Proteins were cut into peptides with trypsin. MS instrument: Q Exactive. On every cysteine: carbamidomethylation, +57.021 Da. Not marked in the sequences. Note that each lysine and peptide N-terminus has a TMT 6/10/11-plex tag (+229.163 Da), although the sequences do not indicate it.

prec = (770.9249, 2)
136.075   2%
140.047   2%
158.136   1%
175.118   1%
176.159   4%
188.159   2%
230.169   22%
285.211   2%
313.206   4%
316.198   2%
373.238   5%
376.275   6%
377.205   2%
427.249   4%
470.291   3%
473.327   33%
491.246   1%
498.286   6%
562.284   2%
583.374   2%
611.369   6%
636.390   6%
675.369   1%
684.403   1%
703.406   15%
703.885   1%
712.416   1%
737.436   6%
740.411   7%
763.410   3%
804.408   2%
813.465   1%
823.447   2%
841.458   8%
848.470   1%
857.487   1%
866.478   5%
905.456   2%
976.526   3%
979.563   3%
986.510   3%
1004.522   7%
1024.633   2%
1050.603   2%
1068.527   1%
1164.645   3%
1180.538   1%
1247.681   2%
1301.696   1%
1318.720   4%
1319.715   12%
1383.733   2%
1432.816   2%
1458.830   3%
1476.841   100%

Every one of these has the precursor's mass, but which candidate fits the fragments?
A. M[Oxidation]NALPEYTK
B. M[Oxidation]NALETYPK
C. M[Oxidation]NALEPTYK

B (M[Oxidation]NALETYPK). The number of matched b and y ions is 9 for A, 15 for B and 11 for C.

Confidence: firm
Ion assignments: immonium Y = 136.075, whole tag = 230.169, y(1) = 376.275, b(1) = 377.205, b(2)-CH4SO = 427.249, y(2) = 473.327, b(2) = 491.246, b(3)-CH4SO = 498.286, b(3) = 562.284, b(4)-CH4SO = 611.369, y(3) = 636.390, b(4) = 675.369, y(4) = 737.436, b(5)-CH4SO = 740.411, b(5) = 804.408, b(6)-CH4SO = 841.458, y(5)-H2O = 848.470, y(5) = 866.478, b(6) = 905.456, y(6) = 979.563, b(7)-CH4SO = 1004.522, y(7) = 1050.603, b(7) = 1068.527, y(8) = 1164.645